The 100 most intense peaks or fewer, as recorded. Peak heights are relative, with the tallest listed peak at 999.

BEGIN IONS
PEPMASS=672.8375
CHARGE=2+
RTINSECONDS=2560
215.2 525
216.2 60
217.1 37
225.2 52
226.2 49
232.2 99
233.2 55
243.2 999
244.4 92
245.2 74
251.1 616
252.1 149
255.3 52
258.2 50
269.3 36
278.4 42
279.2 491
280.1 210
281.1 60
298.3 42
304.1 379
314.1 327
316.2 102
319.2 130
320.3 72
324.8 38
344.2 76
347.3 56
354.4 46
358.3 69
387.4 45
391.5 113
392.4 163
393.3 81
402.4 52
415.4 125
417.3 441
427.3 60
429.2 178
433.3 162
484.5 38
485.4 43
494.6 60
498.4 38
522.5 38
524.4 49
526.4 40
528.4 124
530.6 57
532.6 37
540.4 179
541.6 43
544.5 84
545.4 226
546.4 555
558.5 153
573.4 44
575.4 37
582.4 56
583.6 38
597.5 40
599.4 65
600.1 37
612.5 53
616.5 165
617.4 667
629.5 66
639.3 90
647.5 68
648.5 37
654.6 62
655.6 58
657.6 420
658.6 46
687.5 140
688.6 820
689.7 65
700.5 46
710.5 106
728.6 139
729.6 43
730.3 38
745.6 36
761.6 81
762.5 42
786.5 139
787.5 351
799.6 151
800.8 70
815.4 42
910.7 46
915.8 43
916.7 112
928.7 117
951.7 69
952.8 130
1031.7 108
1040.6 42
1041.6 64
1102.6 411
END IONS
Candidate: LEADEVAAQ[+0.9840]LER
Est. probability: 99%
Mods: deamidation on Q9 | Theoretical neutral mass: 1343.6569 Da | Intensity explained: 48% | Bond coverage: 10 of 11 | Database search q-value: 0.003 | From protein: Outer dense fiber protein 2 (Odf2, A3KGV1) | Protein's organism: Mus musculus | Precursor neutral mass: 1343.660 Da
Marked peaks: 243.2 -> b2, 688.6 -> y6, 617.4 -> y5, 546.4 -> y4, 215.2 -> a2, 417.3 -> y3, 1102.6 -> y10, 304.1 -> y2, 787.5 -> y7, 314.1 -> b3, 540.4 -> b5-H2O, 429.2 -> b4, 616.5 -> y11++, 799.6 -> b8, 528.4 -> y4-H2O, 639.3 -> b6-H2O, 599.4 -> y5-H2O, 689.7 -> y6 iso1, 1041.6 -> b10, 225.2 -> b2-H2O, 541.6 -> b5-H2O iso1

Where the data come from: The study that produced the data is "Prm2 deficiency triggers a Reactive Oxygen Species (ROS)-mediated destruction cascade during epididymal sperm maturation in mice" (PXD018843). The analysed material came from Mus musculus. Proteins were subjected to digestion with trypsin. For these measurements the instrument was LTQ Orbitrap Elite and fragmentation was done by CID. Low-resolution MS/MS; allow 0.5 m/z on fragment masses.